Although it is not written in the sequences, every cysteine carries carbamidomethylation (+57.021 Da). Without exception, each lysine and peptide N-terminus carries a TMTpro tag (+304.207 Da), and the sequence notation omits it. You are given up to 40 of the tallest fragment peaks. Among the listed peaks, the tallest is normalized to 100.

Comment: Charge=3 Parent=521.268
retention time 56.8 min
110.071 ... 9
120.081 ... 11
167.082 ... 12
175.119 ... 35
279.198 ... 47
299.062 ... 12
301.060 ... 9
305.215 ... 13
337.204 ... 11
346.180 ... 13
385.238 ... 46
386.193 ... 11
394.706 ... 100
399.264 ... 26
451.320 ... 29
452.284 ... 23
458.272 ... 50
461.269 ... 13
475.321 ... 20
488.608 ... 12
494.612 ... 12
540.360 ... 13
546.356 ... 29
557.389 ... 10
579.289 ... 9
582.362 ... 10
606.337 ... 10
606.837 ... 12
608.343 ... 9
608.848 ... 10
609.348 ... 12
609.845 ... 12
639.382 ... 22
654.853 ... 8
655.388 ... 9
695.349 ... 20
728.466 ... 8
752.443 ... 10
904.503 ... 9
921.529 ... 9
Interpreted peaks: y(1) +R = 175.119 | y(4) +LLR = 557.389 | y(4)^2+ = 279.198 | y(6)^2+ +PD = 385.238 | b(1) +F = 452.284 | y(4)-NH3 = 540.360 | y(5)-NH3 = 655.388 | y(6)-NH3 = 752.443 | b(3)-H3PO4 = 695.349 | parent-H3PO4^3+ = 488.608 | F immonium = 120.081 | whole tag = 305.215
Possible peptides:
1) FCT[Phospho]PDLLRR, probability 99%
Matched intensity: 34%; Bond coverage: 4 of 8; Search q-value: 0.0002; Source protein: Cilia- and flagella-associated protein 418 (CFAP418, Q96NL8); Position in protein: 16-24; Protein's organism: Homo sapiens; Precursor neutral mass: 1560.782 Da

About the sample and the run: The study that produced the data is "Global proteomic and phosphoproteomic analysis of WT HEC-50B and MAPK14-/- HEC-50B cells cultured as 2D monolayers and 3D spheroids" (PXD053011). In terms of species, the sample is from Homo sapiens. Experimental condition: strain: HEC-50B; material: cells; time: 12 days culture; extract: phosphopeptides (Fe-NTA enrichment); mixed conditions: wild type and MAPK14 knockout, 2D monolayer and 3D spheroid; fraction: 4. Enzymatic digestion was performed using trypsin. Acquisition: HCD on Orbitrap Exploris 480.